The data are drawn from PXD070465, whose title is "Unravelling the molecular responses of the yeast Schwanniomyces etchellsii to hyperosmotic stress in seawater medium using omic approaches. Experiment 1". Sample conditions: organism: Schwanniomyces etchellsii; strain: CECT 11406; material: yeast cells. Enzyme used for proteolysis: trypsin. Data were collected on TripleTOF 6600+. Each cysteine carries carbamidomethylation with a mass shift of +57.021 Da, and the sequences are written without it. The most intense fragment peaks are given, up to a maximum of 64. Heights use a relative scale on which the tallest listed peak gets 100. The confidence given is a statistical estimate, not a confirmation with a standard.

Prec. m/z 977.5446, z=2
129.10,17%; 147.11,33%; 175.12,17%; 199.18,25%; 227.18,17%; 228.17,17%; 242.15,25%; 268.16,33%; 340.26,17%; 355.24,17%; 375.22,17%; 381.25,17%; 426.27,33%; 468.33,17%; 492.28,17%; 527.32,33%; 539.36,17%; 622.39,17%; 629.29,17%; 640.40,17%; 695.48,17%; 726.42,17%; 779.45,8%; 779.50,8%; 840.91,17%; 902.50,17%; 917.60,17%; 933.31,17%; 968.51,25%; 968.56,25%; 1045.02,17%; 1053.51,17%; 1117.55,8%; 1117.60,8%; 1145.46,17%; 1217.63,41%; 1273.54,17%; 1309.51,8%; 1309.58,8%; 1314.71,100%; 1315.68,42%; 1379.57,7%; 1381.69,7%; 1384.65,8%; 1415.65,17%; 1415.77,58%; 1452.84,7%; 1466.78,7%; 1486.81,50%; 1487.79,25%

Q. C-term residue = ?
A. Lysine, i.e. K.

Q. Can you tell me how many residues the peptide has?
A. The peptide has 18 residues.

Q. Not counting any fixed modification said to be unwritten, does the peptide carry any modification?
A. No, none.

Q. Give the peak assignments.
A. 1314.71 y12, 1217.63 y11, 147.11 y1, 426.27 internal LLQA, 199.18 a2, 902.50 y8, 227.18 b2, 340.26 b3, 355.24 internal LLQ, 375.22 y3, 468.33 b4, 492.28 y9-H2O²⁺, 539.36 b5, 622.39 b6-H2O, 640.40 b6

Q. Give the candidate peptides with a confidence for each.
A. ILLQATPTDVNSNLVVEK
How sure: high, 99%

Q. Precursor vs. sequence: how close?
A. Calculation gives m/z 977.5464, hence an error of -1.8 ppm.

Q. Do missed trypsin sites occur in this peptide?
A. It has none.

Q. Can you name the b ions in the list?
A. b2, b3, b4, b5 and b6.